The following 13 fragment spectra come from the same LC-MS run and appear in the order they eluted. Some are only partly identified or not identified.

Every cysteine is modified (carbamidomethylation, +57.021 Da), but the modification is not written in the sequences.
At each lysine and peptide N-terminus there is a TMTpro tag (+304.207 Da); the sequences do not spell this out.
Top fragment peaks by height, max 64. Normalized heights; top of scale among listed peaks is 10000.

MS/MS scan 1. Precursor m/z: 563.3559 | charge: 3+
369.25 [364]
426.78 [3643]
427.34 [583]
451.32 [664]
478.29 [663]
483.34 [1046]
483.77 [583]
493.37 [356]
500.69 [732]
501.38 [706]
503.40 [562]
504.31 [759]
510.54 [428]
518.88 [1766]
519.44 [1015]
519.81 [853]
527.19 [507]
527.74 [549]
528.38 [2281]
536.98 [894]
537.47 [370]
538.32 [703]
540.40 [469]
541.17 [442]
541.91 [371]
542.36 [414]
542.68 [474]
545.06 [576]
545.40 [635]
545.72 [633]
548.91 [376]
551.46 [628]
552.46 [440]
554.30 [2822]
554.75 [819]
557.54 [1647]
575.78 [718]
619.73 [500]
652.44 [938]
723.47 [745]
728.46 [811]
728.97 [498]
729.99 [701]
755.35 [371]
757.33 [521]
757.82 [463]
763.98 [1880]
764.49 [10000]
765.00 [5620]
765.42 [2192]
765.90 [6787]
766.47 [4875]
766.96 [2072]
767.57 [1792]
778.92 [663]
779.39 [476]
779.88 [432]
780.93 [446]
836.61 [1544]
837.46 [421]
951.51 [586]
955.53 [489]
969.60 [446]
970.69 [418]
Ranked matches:
#1 KDLANSK [highly likely, 90%]
Mods: only the fixed ones
Formula: C56[13C]21H133N13[15N]6O21
Calculated monoisotopic mass: 1687.0450 Da
Mass error: +0.5 ppm
Explained intensity: 18%
Residues whose order the peaks leave open: none
Assignments:
- 451.32: y1
- 538.32: y2
- 652.44: y3
- 723.47: y4
- 836.61: y5
- 951.51: y6
- 426.78: b2^2+
- 483.34: b3^2+
- 518.88: b4^2+
- 557.54: parent-H2O^3+
- 837.46: y5 iso1

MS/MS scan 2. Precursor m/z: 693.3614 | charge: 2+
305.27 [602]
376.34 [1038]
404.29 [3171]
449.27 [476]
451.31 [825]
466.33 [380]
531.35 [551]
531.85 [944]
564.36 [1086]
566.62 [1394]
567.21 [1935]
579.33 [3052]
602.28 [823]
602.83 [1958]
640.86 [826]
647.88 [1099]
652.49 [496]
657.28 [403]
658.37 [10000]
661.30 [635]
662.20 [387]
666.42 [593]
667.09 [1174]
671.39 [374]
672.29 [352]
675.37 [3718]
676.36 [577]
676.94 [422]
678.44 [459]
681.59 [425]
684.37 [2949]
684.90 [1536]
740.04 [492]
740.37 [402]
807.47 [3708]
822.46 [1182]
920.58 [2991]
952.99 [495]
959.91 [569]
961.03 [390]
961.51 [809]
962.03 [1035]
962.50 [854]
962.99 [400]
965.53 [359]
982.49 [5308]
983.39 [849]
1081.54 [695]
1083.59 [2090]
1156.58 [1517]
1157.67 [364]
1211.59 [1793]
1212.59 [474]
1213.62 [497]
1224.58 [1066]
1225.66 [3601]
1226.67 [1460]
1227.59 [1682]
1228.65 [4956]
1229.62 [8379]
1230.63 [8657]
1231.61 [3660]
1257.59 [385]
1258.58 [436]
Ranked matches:
#1 VCGGELYQR [almost certain, 99%]
Mods: only the fixed ones
Formula: C53[13C]7H97N15[15N]2O18S
Calculated monoisotopic mass: 1384.7094 Da
Mass error: -0.8 ppm
Explained intensity: 30%
Residues whose order the peaks leave open: none
Assignments:
- 466.33: y3
- 579.33: y4
- 822.46: y7
- 982.49: y8
- 404.29: b1
- 564.36: b2
- 678.44: b4
- 807.47: b5
- 920.58: b6
- 1083.59: b7
- 1211.59: b8
- 449.27: y3-NH3
- 965.53: y8-NH3
- 376.34: a1
- 684.37: parent-H2O^2+
- 983.39: y8 iso1
- 1212.59: b8 iso1

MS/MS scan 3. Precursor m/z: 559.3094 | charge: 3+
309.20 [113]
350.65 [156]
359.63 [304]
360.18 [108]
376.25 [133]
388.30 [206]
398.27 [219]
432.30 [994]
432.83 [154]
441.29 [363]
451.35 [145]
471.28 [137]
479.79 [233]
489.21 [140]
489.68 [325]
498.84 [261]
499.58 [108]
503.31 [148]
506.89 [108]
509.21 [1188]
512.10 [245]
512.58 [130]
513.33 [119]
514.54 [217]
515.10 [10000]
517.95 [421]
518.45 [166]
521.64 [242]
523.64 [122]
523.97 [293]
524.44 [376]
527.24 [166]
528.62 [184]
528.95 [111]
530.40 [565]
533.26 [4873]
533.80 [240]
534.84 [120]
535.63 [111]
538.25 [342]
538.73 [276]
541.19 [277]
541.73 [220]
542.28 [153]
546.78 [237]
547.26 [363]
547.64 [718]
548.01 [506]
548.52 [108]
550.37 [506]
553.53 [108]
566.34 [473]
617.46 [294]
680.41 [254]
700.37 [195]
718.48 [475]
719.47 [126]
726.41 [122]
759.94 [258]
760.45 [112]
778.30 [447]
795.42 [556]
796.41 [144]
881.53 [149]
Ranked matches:
#1 AIQTYDNKD [highly likely, 90%]
Mods: only the fixed ones
Formula: C61[13C]14H120N14[15N]4O24
Calculated monoisotopic mass: 1674.9074 Da
Mass error: -0.6 ppm
Explained intensity: 16%
Residues whose order the peaks leave open: A1-Q3, K8-D9
Assignments:
- 566.34: y2
- 680.41: y3
- 795.42: y4
- 398.27: y4^2+
- 479.79: y5^2+
- 530.40: y6^2+
- 617.46: b3
- 718.48: b4
- 441.29: b5^2+
- 498.84: b6^2+
- 432.30: b5-H2O^2+
- 719.47: b4 iso1
- 796.41: y4 iso1

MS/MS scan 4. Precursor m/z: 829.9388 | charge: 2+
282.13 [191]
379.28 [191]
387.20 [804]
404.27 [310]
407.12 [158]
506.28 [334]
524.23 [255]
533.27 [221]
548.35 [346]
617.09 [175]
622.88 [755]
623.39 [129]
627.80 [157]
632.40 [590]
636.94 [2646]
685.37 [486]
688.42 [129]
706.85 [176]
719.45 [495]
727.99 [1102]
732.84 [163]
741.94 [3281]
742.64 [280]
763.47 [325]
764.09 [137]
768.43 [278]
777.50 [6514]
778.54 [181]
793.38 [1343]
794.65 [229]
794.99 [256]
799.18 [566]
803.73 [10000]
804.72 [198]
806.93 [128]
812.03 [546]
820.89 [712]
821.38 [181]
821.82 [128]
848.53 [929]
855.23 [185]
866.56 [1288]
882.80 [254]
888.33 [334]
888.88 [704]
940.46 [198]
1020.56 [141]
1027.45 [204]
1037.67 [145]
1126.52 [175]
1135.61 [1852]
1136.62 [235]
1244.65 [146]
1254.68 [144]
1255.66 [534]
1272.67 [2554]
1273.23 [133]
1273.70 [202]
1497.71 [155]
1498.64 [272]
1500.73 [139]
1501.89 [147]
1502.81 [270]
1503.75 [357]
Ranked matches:
#1 VEVSFPGDHPLAS [almost certain, 99%]
Mods: only the fixed ones
Formula: C69[13C]7H116N16[15N]2O23
Calculated monoisotopic mass: 1657.8636 Da
Mass error: -0.3 ppm
Explained intensity: 54%
Residues whose order the peaks leave open: P6-G7
Assignments:
- 387.20: y4
- 524.23: y5
- 793.38: y8
- 1027.45: y10
- 404.27: b1
- 533.27: b2
- 632.40: b3
- 719.45: b4
- 866.56: b5
- 1020.56: b7
- 1135.61: b8
- 1272.67: b9
- 636.94: b9^2+
- 685.37: b10^2+
- 741.94: b11^2+
- 777.50: b12^2+
- 506.28: y5-H2O
- 848.53: b5-H2O
- 1254.68: b9-H2O
- 820.89: parent-H2O^2+
- 1136.62: b8 iso1

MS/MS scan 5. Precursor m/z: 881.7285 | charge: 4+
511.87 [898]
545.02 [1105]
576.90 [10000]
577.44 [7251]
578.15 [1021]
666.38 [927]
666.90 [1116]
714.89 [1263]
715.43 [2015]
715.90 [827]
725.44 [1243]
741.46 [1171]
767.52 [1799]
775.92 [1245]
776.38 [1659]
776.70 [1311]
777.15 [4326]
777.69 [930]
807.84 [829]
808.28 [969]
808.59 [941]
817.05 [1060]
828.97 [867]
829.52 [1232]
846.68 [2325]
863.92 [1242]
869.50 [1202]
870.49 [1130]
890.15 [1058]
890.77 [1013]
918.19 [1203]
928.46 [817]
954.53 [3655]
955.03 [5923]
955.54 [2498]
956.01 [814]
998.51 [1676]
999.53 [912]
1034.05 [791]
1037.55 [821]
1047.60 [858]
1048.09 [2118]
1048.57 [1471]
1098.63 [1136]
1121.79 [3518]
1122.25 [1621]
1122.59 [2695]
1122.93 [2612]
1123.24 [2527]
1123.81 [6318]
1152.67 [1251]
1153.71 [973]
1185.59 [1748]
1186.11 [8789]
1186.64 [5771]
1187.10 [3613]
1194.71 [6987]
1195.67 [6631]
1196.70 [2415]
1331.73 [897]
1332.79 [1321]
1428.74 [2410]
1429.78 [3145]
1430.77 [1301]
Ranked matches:
#1 KTGAADPSITVEEWPHPVEQPLGEAVR selected as M+2 [highly likely, 90%]
Mods: only the fixed ones
Formula: C145[13C]14H251N37[15N]4O48
Calculated monoisotopic mass: 3520.8811 Da
Explained intensity: 38%
Residues whose order the peaks leave open: K1-A5, P7-I9, V11-E12, P17-V18, P21-R27
Assignments:
- 741.46: y7
- 869.50: y8
- 998.51: y9
- 1194.71: y11
- 1331.73: y12
- 666.38: y12^2+
- 1428.74: y13
- 714.89: y13^2+
- 808.28: y14^2+
- 1185.59: y21^2+
- 1037.55: b5
- 1152.67: b6
- 576.90: b6^2+
- 725.44: b9^2+
- 775.92: b10^2+
- 890.15: b12^2+
- 955.03: b13^2+
- 1047.60: b14^2+
- 777.15: b16^3+
- 999.53: y9 iso1
- 1153.71: b6 iso1
- 1195.67: y11 iso1

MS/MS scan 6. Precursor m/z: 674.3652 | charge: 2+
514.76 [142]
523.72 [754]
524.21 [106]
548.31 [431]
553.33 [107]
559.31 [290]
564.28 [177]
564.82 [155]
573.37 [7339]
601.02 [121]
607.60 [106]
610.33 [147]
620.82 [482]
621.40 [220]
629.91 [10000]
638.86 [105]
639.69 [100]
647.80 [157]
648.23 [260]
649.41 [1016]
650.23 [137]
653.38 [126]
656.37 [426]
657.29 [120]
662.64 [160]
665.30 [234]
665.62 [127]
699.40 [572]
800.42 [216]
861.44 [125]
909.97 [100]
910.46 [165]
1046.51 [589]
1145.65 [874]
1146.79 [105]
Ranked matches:
#1 GWTPDGQVLA [highly likely, 90%]
Mods: only the fixed ones
Formula: C55[13C]7H95N13[15N]2O18
Calculated monoisotopic mass: 1346.7155 Da
Mass error: +0.3 ppm
Explained intensity: 17%
Residues whose order the peaks leave open: G1-W2, P4-Q7, L9-A10
Assignments:
- 699.40: y7
- 800.42: y8
- 548.31: b2
- 649.41: b3
- 1046.51: b7
- 1145.65: b8
- 621.40: a3
- 665.30: parent-H2O^2+
- 650.23: b3 iso1
- 1146.79: b8 iso1

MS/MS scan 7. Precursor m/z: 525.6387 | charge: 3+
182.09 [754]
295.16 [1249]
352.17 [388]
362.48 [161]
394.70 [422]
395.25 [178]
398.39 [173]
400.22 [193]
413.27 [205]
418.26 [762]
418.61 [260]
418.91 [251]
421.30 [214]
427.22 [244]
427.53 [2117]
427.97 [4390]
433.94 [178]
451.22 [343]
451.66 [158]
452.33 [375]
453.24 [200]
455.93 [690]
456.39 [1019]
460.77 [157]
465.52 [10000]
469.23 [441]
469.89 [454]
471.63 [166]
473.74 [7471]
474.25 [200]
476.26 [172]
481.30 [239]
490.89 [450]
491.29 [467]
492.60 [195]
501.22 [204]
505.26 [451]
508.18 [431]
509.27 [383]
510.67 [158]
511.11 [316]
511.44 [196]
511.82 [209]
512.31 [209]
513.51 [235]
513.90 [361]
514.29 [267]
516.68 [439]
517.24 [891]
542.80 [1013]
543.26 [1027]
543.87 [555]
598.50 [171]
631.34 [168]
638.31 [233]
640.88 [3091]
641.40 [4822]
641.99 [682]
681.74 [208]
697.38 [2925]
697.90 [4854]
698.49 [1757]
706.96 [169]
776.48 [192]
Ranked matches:
#1 RLEPHFPVLY [highly likely, 90%]
Mods: only the fixed ones
Formula: C70[13C]7H116N16[15N]2O17
Calculated monoisotopic mass: 1573.8941 Da
Mass error: +0.1 ppm
Explained intensity: 43%
Residues whose order the peaks leave open: R1-L2, E3-H5, P7-V8
Assignments:
- 182.09: y1
- 295.16: y2
- 491.29: y4
- 638.31: y5
- 501.22: y8^2+
- 469.23: b5^2+
- 543.26: b6^2+
- 640.88: b8^2+
- 427.97: b8^3+
- 697.90: b9^2+
- 465.52: b9^3+

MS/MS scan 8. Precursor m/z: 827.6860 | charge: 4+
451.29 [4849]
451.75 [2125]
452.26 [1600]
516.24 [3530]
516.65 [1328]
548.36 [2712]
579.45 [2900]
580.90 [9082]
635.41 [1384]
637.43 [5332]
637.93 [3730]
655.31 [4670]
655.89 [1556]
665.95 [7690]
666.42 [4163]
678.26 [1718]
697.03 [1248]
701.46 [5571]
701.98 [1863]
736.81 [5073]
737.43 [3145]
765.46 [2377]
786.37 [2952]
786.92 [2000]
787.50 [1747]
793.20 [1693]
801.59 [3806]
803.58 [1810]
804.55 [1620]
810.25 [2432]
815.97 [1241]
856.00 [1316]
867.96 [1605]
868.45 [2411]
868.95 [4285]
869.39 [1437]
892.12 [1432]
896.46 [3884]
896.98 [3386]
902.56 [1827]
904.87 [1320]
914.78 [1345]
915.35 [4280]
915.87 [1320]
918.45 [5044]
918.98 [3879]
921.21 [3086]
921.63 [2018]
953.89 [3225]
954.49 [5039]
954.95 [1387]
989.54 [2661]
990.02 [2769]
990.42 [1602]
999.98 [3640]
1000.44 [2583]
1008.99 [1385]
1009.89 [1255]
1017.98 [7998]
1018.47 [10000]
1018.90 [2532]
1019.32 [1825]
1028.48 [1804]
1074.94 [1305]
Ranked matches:
#1 VSVNVVEELGADGYVYGTAEVSGEQK [almost certain, 99%]
Mods: only the fixed ones
Formula: C133[13C]14H233N31[15N]4O50
Calculated monoisotopic mass: 3306.7117 Da
Mass error: +1.0 ppm
Explained intensity: 28%
Residues whose order the peaks leave open: V1-V5, T18-S22, G23-E24
Assignments:
- 451.29: y1
- 579.45: y2
- 765.46: y4
- 867.96: y13^2+
- 896.46: y14^2+
- 953.89: y15^2+
- 989.54: y16^2+
- 1018.47: y17^2+
- 1074.94: y18^2+
- 803.58: b5
- 902.56: b6
- 868.95: b14^2+
- 918.45: b15^2+
- 999.98: b16^2+
- 1028.48: b17^2+
- 786.37: b5-NH3 or y12^2+

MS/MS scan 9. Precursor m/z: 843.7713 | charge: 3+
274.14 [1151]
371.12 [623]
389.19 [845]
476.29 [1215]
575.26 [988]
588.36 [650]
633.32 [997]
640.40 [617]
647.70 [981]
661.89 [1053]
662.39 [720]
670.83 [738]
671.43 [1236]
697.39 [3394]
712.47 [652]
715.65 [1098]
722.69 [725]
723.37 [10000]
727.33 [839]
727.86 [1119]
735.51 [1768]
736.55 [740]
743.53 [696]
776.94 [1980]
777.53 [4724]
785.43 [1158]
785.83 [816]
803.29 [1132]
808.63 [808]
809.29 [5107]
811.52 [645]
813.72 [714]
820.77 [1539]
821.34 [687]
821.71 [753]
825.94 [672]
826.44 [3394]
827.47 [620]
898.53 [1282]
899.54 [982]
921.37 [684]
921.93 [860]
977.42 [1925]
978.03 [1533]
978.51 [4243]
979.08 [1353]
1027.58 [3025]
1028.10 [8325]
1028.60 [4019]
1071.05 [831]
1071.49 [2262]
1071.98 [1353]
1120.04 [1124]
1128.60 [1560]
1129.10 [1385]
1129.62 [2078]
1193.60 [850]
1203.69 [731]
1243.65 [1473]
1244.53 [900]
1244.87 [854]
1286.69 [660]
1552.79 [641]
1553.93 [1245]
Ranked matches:
#1 GILFYTEDPIVSSDIVSDPAS [highly likely, 90%]
Mods: only the fixed ones
Formula: C108[13C]7H178N22[15N]2O39
Calculated monoisotopic mass: 2528.2859 Da
Mass error: +2.5 ppm
Explained intensity: 36%
Residues whose order the peaks leave open: G1-L3, T6-D8, P19-S21
Assignments:
- 274.14: y3
- 389.19: y4
- 476.29: y5
- 575.26: y6
- 803.29: y8
- 977.42: y10
- 1286.69: y13
- 588.36: b3
- 735.51: b4
- 898.53: b5
- 1243.65: b8
- 670.83: b9^2+
- 727.86: b10^2+
- 1552.79: b11
- 776.94: b11^2+
- 820.77: b12^2+
- 921.93: b14^2+
- 978.51: b15^2+
- 1027.58: b16^2+
- 1071.49: b17^2+
- 371.12: y4-H2O
- 785.43: y8-H2O
- 811.52: b12-H2O^2+
- 1203.69: b20-H2O^2+
- 1120.04: b18-H2O^2+ or b18-NH3^2+
- 1128.60: b7 or b18^2+
- 736.55: b4 iso1
- 1244.53: b8 iso1

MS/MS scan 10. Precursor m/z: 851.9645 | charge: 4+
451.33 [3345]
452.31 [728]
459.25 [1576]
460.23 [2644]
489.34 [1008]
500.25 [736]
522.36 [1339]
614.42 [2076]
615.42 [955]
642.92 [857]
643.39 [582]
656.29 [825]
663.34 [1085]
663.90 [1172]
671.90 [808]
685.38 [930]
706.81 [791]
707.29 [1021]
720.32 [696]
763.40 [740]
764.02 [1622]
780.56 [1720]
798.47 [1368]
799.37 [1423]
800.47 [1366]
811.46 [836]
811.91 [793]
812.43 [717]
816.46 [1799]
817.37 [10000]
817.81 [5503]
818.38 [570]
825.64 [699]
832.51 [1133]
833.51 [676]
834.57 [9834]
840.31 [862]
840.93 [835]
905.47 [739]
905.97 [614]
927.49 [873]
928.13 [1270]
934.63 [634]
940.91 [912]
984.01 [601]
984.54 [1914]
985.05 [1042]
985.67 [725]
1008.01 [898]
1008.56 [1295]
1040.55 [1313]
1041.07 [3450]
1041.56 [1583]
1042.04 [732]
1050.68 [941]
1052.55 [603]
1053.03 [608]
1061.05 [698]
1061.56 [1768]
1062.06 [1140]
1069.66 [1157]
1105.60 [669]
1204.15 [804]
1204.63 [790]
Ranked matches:
#1 ALPVDQAGDIGAIAEGALLGAYSFDAYK [highly likely, 90%]
Mods: only the fixed ones
Formula: C143[13C]14H244N32[15N]4O47
Calculated monoisotopic mass: 3403.8161 Da
Mass error: +3.8 ppm
Explained intensity: 23%
Residues whose order the peaks leave open: A1-L2, P3-I10, G11-A14, E15-G16, G20-D25
Assignments:
- 451.33: y1
- 614.42: y2
- 685.38: y3
- 663.34: y9^2+
- 811.91: y12^2+
- 905.47: y14^2+
- 1061.56: y18^2+
- 489.34: b2
- 927.49: b17^2+
- 984.54: b18^2+
- 1041.07: b19^2+
- 800.47: y4 or b5
- 452.31: y1 iso1
- 615.42: y2 iso1

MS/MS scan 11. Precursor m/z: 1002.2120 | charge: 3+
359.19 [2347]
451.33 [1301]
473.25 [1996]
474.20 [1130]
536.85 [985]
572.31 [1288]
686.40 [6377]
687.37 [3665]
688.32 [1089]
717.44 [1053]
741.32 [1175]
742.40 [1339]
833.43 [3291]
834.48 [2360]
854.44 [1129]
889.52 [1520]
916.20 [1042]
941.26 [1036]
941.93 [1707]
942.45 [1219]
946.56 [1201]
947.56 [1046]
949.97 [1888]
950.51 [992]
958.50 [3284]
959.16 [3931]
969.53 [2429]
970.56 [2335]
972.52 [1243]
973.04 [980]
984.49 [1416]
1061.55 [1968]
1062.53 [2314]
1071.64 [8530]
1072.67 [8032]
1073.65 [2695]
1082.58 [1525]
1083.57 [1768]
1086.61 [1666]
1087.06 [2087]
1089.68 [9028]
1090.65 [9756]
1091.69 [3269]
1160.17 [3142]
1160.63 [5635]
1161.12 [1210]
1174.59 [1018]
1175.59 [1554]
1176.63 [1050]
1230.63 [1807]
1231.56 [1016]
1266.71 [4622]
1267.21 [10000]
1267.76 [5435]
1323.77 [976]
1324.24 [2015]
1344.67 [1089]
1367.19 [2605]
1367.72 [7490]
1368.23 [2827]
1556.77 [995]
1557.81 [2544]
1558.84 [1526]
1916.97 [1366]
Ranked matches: unknown

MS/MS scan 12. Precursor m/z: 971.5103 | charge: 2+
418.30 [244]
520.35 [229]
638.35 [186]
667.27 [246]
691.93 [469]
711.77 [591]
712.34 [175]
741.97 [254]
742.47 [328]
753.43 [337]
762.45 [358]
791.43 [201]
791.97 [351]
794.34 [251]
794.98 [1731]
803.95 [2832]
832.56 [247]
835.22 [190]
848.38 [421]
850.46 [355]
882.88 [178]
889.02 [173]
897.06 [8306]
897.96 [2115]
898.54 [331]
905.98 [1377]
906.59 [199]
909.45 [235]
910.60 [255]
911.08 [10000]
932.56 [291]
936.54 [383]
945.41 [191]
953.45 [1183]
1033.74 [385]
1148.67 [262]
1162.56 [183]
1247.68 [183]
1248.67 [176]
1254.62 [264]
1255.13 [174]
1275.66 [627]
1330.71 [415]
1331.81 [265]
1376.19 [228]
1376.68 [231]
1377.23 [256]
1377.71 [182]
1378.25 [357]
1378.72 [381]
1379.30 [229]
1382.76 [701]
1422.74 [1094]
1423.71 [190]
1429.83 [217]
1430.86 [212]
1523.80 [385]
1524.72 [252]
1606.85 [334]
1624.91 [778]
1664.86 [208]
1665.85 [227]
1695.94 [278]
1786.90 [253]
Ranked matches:
#1 ISGEQLDDLFTTWL [highly likely, 90%]
Mods: only the fixed ones
Formula: C83[13C]7H137N17[15N]2O28
Calculated monoisotopic mass: 1941.0056 Da
Mass error: +0.2 ppm
Explained intensity: 11%
Residues whose order the peaks leave open: S2-L6, W13-L14
Assignments:
- 520.35: y4
- 667.27: y5
- 418.30: b1
- 932.56: b6
- 1162.56: b8
- 1275.66: b9
- 1422.74: b10
- 1523.80: b11
- 1624.91: b12
- 762.45: y6-H2O
- 1606.85: b12-H2O
- 791.43: a5
- 1423.71: b10 iso1

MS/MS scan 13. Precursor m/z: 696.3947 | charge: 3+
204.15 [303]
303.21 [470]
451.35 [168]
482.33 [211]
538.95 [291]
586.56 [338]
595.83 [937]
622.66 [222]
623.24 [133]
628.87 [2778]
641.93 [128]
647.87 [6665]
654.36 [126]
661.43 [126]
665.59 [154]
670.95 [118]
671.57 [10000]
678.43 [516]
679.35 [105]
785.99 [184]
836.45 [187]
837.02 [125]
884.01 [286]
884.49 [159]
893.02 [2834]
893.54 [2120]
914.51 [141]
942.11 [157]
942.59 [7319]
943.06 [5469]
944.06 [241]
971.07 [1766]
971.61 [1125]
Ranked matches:
#1 GDIILFIDELHTLVGAG [highly likely, 90%]
Mods: only the fixed ones
Formula: C90[13C]7H156N20[15N]2O28
Calculated monoisotopic mass: 2086.1635 Da
Mass error: -0.6 ppm
Explained intensity: 29%
Residues whose order the peaks leave open: G1-F6, D8-L13, A16-G17
Assignments:
- 204.15: y3
- 303.21: y4
- 482.33: b6^2+
- 538.95: b7^2+
- 893.02: b13^2+
- 942.59: b14^2+
- 971.07: b15^2+
- 884.01: b13-H2O^2+

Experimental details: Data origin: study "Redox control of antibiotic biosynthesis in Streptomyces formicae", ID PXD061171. Origin (species): Streptomyces formicae. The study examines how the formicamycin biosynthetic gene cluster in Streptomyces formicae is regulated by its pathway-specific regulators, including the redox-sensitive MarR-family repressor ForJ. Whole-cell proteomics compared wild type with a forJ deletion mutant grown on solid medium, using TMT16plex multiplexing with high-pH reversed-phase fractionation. Sample conditions: material: whole-cell biomass; medium: SFM agar; time: 5 days growth. Proteins were subjected to digestion with trypsin. Fragmentation by CID; spectra measured on Orbitrap Eclipse. Fragment m/z values are accurate only to about 0.5.